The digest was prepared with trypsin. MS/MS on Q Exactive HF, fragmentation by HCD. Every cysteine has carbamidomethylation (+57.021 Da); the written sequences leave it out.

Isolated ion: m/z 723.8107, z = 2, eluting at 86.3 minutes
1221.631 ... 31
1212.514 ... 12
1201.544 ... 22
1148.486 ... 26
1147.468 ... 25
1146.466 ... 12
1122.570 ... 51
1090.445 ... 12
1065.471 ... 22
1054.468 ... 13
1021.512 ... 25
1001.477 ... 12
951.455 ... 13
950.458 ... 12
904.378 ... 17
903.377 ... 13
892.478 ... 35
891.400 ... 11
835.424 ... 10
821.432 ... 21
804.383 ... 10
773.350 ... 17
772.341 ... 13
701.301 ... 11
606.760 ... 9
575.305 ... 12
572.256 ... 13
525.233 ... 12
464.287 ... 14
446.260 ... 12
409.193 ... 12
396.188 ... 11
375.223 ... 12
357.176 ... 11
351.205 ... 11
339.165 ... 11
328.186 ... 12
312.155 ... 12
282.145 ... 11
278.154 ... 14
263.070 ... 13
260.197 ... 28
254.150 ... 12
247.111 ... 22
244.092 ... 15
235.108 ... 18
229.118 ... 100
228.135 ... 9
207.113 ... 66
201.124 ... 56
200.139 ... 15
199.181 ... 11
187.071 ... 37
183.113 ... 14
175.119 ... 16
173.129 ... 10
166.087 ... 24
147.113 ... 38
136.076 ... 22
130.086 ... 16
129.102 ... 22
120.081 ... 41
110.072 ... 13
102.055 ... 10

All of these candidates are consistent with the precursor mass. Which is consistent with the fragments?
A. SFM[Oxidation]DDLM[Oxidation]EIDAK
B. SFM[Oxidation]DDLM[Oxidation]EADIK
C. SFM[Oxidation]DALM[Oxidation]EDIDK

The answer is B.

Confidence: 99%
Peak assignments: 147.11 y1 | 260.20 y2 | 375.22 y3 | 446.26 y4 | 575.31 y5 | 835.42 y7 | 950.46 y8 | 1065.47 y9 | 1212.51 y10 | 606.76 y10 2+ | 235.11 b2 | 129.10 y1-H2O | 130.09 y1-NH3 | 1001.48 y9-CH4SO | 207.11 a2 | 102.06 immonium E | 120.08 immonium F | 951.46 y8 isotope
Probable co-eluting peptide: EGLGGEMAEYMMK (2+), giving 187.07 b2 | 278.15 y2 | 357.18 b4 | 409.19 y3 | 572.26 y4 | 701.30 y5 | 772.34 y6 | 903.38 y7 | 1146.47 y10